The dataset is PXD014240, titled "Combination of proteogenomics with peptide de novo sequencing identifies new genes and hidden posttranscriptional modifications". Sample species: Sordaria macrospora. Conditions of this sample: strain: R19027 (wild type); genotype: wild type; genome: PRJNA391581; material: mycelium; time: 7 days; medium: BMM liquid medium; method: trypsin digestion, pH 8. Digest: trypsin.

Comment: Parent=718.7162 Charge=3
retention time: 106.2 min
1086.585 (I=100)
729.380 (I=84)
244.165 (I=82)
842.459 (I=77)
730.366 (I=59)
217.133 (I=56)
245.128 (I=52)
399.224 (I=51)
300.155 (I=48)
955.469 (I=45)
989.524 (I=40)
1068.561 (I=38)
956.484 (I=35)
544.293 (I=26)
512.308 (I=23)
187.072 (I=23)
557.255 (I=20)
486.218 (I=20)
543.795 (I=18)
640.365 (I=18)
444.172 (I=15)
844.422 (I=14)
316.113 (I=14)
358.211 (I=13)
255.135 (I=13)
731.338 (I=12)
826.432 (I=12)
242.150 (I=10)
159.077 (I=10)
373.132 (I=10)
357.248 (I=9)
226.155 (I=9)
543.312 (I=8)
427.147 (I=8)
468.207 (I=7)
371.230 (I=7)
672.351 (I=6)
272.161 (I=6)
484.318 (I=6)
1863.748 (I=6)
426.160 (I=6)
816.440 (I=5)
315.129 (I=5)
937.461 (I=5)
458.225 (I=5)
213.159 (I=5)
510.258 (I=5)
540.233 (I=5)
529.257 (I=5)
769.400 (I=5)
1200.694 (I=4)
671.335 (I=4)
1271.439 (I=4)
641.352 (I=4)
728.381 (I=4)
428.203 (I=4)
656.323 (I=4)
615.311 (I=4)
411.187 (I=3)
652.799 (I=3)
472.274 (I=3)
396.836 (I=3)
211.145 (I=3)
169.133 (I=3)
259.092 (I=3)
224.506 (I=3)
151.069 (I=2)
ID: N(deam)ALVIQGEEIPFLGEADIPK, probability 98%
Elemental formula: C98H156N22O32
Calculated mass: 2153.1256 Da
Mass error: +0.5 ppm
Intensity explained: 75%
Backbone bonds with an ion: 16 of 19
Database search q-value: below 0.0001
Species: Sordaria macrospora
Precursor neutral mass: 2153.127 Da
Residues whose order the peaks leave open: N1-A2, G7-E8, P19-K20
Annotated peaks: 159.077 = a2; 187.072 = b2; 211.145 = internal-IP; 213.159 = internal-LV; 217.133 = internal-PF-CO; 226.155 = y2-H2O; 242.150 = internal-IQ; 244.165 = y2; 245.128 = internal-PF; 259.092 = internal-EE; 272.161 = y5 2+; 300.155 = b3; 315.129 = internal-QGE; 316.113 = internal-GEE; 357.248 = y3; 358.211 = internal-IPF; 371.230 = a4; 373.132 = internal-GEAD; 399.224 = b4; 444.172 = internal-QGEE; 472.274 = y4; 512.308 = b5; 543.312 = y5; 543.795 = y10 2+; 615.311 = internal-PFLGEA; 640.365 = b6; 672.351 = y6; 729.380 = y7; 826.432 = b8; 842.459 = y8; 937.461 = b9-H2O; 955.469 = b9; 989.524 = y9; 1068.561 = b10; 1086.585 = y10